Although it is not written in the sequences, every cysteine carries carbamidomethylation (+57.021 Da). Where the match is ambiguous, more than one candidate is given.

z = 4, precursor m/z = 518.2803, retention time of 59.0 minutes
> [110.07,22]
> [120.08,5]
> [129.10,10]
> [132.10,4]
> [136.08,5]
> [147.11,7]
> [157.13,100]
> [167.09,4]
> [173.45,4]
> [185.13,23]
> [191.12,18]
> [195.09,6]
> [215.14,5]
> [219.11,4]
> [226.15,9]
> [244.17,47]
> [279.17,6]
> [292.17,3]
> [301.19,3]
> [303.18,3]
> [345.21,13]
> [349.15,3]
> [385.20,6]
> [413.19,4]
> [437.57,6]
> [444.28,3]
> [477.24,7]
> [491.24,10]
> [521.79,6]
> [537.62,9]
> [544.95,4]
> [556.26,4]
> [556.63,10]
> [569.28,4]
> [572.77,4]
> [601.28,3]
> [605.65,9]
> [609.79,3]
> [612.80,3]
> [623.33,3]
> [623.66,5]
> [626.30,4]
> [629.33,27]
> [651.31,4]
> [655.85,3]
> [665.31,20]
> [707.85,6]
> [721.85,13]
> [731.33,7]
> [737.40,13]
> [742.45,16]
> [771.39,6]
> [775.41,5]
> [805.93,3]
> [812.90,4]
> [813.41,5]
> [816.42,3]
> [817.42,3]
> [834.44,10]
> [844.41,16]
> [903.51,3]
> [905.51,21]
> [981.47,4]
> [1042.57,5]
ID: AIAFGHGFNIHYGQIVTPK (confident)
Mods: none
Elemental formula: C98H144N26O24
Calculated mass: 2069.0847 Da
Precursor mass error: +3.6 ppm
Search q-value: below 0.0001
From protein: Ketol-acid reductoisomerase (NADP(+)) (ilvC, A0AA86AKT8)
Ion assignments: 110.07 imm(H) | 120.08 imm(F) | 129.10 y_1-H2O | 136.08 imm(Y) | 147.11 y_1 | 157.13 a_2 | 167.09 internal-GH-CO | 185.13 b_2 | 191.12 internal-AF-CO | 195.09 internal-GH | 219.11 internal-AF | 226.15 y_2-H2O | 244.17 y_2 | 345.21 y_3 | 349.15 internal-YGQ | 413.19 internal-AFGH | 444.28 y_4 | 521.79 y_9++ | 537.62 y_14+++ | 556.63 y_15+++ | 605.65 y_16+++ | 629.33 y_17+++ | 737.40 y_13++ | 742.45 y_7 | 805.93 y_14++ | 834.44 y_15++ | 905.51 y_8 | 1042.57 y_9

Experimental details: Species listed for the study: Sulfurospirillum multivorans and Sulfurospirillum cavolei NBRC 109482. Conditions of this sample: material: cells; extract: crude extract, short SDS gel cleanup. The digesting enzyme was trypsin. Which instrument and fragmentation? Orbitrap Fusion and HCD.